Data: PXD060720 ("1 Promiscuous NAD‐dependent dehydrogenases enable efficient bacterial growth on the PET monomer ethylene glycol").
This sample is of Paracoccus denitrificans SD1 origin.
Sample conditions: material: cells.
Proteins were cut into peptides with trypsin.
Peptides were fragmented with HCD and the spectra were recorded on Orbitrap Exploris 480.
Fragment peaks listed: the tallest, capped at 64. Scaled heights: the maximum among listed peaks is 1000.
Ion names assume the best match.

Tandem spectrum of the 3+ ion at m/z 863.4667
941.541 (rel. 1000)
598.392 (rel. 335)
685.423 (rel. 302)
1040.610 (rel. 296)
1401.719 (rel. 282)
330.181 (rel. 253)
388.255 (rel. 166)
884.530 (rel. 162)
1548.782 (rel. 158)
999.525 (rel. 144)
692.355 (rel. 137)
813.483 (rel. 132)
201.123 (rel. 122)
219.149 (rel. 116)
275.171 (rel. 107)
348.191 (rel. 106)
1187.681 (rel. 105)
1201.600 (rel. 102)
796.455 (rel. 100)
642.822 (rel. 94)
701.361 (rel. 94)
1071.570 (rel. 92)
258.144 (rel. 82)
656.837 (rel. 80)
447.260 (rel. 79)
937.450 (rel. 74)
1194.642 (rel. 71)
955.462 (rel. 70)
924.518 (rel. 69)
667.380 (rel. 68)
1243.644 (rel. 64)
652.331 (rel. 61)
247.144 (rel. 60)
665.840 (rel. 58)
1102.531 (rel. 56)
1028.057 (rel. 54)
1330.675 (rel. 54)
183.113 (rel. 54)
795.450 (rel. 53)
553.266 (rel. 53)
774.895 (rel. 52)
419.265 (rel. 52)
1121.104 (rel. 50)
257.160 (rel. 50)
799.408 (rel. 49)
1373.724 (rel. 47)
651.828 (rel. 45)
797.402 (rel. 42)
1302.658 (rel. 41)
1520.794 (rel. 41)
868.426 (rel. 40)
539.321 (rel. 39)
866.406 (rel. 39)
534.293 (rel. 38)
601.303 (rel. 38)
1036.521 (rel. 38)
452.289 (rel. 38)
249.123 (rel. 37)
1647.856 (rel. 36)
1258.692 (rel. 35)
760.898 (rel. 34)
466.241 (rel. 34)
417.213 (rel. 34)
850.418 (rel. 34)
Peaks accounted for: 275.171 [y2], 388.255 [y3], 598.392 [y5], 685.423 [y6], 813.483 [y7], 941.541 [y9], 1040.610 [y10], 1187.681 [y11], 1028.057 [y19++], 1071.570 [y20++], 1121.104 [y21++], 1194.642 [y22++], 201.123 [b2], 348.191 [b3], 447.260 [b4], 534.293 [b5], 999.525 [b9], 1243.644 [b11], 1330.675 [b12], 665.840 [b12++], 1401.719 [b13], 701.361 [b13++], 1548.782 [b14], 774.895 [b14++], 1647.856 [b15], 257.160 [y2-H2O], 258.144 [y2-NH3], 796.455 [y7-NH3], 924.518 [y9-NH3], 183.113 [b2-H2O], 330.181 [b3-H2O], 656.837 [b12-H2O++], 692.355 [b13-H2O++], 419.265 [a4], 1373.724 [a13], 1520.794 [a14], 219.149 [FV-CO internal], 247.144 [FV internal], 249.123 [TF internal], 452.289 [PILQ internal], 466.241 [PRPD internal]
Likeliest peptide: VTFVSPRPDPFSAFVGAQSPILQK
Chance of being right: 99%
Modifications: none
Calculated mass: 2587.3799 Da
Precursor error: -0.6 ppm
Cleavages seen: 15 of 23
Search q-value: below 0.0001
Protein match: Extracellular solute-binding protein, family 5 (Pden_0608, A1AZM6)
Organism: Paracoccus denitrificans
Neutral mass: 2587.378 Da